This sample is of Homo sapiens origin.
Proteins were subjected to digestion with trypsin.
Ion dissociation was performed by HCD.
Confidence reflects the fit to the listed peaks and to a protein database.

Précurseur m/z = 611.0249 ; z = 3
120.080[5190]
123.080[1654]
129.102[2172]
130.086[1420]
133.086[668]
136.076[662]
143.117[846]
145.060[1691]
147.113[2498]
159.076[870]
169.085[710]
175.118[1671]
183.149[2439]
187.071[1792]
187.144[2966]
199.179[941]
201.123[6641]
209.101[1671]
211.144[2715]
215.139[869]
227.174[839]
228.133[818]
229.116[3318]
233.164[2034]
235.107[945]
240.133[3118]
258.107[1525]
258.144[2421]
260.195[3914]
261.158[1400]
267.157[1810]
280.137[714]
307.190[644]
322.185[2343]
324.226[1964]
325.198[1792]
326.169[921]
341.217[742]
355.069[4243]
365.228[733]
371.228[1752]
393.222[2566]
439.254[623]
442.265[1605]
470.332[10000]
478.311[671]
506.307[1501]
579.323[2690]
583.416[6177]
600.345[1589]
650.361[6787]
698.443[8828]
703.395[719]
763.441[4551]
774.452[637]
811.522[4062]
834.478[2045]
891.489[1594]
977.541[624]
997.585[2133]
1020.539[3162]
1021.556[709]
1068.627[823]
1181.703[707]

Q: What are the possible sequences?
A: (+43.01)-TLLAHAIAGELDLPILK
Match confidence: 99%
Lower-ranked matches: none

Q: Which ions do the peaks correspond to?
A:
y1-18 129.10
y1-17 130.09
b1 145.06
y1 147.11
internal GE-28 159.08
internal LP-28 183.15
internal GE 187.07
y3^2 187.14
internal LL-28 199.18
internal LD-28 201.12
internal AH 209.10
internal LP 211.14
internal LL 227.17
internal LD 229.12
b2-18 240.13
internal AGE 258.11
b2 258.14
y2 260.20
internal AHA 280.14
internal LAH 322.19
internal LPI 324.23
internal DLP 326.17
b3 371.23
internal LAHA 393.22
internal LDLP 439.25
b4 442.27
y4 470.33
b5 579.32
y5 583.42
b6 650.36
y6 698.44
b7 763.44
y7 811.52
b8 834.48
y9 997.59
b10 1020.54
y10 1068.63
y11 1181.70

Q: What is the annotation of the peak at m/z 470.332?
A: At m/z 470.332 the ion is y4, which denotes the last 4 residues (PILK), charge 1+.

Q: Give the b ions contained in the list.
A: b1, b2, b3, b4, b5, b6, b7, b8 and b10.